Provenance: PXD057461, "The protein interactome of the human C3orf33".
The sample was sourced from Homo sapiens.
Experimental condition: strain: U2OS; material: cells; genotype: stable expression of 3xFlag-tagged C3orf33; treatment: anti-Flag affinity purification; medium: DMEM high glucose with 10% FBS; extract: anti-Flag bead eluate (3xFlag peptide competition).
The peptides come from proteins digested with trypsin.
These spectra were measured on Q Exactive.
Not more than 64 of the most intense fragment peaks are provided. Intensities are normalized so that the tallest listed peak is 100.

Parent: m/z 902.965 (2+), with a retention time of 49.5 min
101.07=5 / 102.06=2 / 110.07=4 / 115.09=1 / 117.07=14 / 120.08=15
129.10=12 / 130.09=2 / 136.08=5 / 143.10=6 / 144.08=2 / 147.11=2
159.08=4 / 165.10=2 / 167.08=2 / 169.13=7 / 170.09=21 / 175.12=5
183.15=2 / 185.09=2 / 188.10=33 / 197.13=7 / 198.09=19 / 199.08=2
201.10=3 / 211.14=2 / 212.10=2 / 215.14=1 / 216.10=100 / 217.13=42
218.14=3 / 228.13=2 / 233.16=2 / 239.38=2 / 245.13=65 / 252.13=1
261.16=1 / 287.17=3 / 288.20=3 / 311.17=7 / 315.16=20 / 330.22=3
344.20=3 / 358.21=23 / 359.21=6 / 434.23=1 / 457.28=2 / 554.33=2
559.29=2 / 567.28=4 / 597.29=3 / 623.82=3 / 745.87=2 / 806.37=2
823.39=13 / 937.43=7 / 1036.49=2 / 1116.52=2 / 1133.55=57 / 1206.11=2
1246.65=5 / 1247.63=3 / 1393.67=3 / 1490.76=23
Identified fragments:
ion	m/z
immonium E	102.06
a1	117.07
immonium F	120.08
immonium Y	136.08
y1	175.12
int LP-CO	183.15
a2	188.10
int VP	197.13
b2-H2O	198.09
int LP	211.14
int NP	212.10
b2	216.10
int FL-CO	233.16
int PF	245.13
int FL	261.16
a3	287.17
int PVN	311.17
b3	315.16
int VPF	344.20
int PFL	358.21
y4	434.23
int VPFL	457.28
int PFLPV	554.33
b5	559.29
y10 2+	567.28
y5	597.29
y11 2+	623.82
y7-NH3	806.37
y7	823.39
y8	937.43
y10-NH3	1116.52
y10	1133.55
y11	1246.65
y13	1490.76
Possible peptides: {"[Carbamidomethyl]-SAVPFLPVNPEYSATR": 0.75, "anything else": 0.25}